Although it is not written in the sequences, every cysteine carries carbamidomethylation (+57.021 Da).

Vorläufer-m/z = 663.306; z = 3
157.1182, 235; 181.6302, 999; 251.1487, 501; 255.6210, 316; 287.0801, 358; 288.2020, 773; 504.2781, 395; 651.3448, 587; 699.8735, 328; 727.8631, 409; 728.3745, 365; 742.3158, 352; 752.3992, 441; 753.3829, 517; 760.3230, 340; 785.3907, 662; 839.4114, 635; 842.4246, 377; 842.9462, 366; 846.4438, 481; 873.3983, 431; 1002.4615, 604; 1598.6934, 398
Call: LHSYGDSLEM(ox)STFTDLR (prob. 0.99)
Mods: oxidation on M10 | Elemental formula: C85H130N22O31S | Calculated mass: 1986.8993 Da | Share of listed intensity explained: 47% | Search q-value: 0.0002 | From protein: ISWI one complex protein 3 (IOC3, P43596) | Species: Saccharomyces cerevisiae
What each peak is: b(2) at 251.15, y(2) at 288.20, y(4) at 504.28, y(5) at 651.34, b(7)-H2O at 742.32, y(6) at 752.40, b(7) at 760.32, y(7) at 839.41, b(8) at 873.40, b(9) at 1002.46

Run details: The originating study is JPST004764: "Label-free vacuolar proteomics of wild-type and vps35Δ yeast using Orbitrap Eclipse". The sample was obtained from Saccharomyces cerevisiae. The sample: strain: BY4741; material: isolated vacuoles; genotype: vps35 deletion; time: stationary phase. Proteolytic enzyme: trypsin. MS/MS on Orbitrap Eclipse, fragmentation by HCD.